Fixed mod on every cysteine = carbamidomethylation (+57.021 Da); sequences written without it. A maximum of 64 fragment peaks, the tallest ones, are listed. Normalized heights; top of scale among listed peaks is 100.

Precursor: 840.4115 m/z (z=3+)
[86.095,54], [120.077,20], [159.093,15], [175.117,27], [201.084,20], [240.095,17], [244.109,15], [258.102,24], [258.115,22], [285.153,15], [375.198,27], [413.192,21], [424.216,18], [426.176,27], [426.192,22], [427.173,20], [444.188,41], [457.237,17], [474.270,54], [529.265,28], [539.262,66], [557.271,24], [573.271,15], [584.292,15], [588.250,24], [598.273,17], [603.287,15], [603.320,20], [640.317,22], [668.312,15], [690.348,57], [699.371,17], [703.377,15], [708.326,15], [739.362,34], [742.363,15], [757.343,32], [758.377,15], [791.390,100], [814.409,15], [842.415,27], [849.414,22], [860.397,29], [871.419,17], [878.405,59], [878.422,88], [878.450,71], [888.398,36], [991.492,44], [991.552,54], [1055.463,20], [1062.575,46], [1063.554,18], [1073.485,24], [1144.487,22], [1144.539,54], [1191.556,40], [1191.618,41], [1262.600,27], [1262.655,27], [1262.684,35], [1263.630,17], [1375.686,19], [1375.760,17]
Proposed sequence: EQWLEAMQGAIAEALSTSEVAER
Probability: 0.99
Alternatives: n/a
Modified residues: none
Chemical formula: C107H171N29O39S
Monoisotopic mass: 2518.2010 Da
Source protein: Arf-GAP with Rho-GAP domain, ANK repeat and PH domain-containing protein 1 (ARAP1, Q96P48)
Species: Homo sapiens
Order not fixed by the main ion series: E1-W3, E5-A6, Q8-G9, A12-A14, A21-E22
Ions assigned: y7 791.390; y8 878.422; b4-H2O 539.262; y6 690.348; y4 474.270; immonium L/I 86.095; y9 991.492; b3 444.188; b7 888.398; b6 757.343; y8-H2O 860.397; y3 375.198; y1 175.117; b3-H2O 426.176; y12 1262.600; b9 1073.485; b4 557.271; b10 1144.487; b9-H2O 1055.463; y5 603.320; y13 1375.686; y4-NH3 457.237; b2-H2O 240.095; immonium W 159.093; b5-H2O 668.312

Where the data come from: Species: Homo sapiens. Experimental condition: material: induced pluripotent stem cells; strain: 32R1-P32. Digested with trypsin. The mass spectrometer used for acquisition was TripleTOF 5600.